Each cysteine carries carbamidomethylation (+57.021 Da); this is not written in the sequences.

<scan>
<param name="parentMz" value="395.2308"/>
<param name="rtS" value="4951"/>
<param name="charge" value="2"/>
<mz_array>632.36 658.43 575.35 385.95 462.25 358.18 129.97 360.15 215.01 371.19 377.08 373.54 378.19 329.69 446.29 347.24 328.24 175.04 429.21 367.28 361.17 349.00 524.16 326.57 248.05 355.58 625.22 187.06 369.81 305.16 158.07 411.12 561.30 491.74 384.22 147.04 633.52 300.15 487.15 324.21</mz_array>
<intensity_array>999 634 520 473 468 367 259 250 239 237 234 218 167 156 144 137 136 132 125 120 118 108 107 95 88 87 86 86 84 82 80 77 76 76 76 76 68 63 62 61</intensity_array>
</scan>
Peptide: [Delta:H(2)C(2)]-MGLTLTK
Confidence: 70%
Precursor neutral mass: 788.447 Da
Ions assigned:
  147.04 y1
  248.05 y2
  361.17 y3
  462.25 y4
  575.35 y5
  632.36 y6
  158.07 b1
  215.01 b2
  328.24 b3
  429.21 b4
  411.12 b4-H2O
  524.16 b5-H2O
  625.22 b6-H2O
  187.06 a2
  300.15 a3
  129.97 a1 or y1-NH3
  385.95 precursor-H2O 2+
  633.52 y6 M+1

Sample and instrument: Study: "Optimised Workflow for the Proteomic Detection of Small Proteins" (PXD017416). The sample derives from Bacillus subtilis subsp. subtilis str. 168. Experimental condition: strain: 168 trp+; material: cells; extract: trypsin digest; method: LTQ Orbitrap Elite, CID. Digestion enzyme: trypsin. MS/MS fragmentation: CID. Low-resolution MS/MS; allow 0.5 m/z on fragment masses.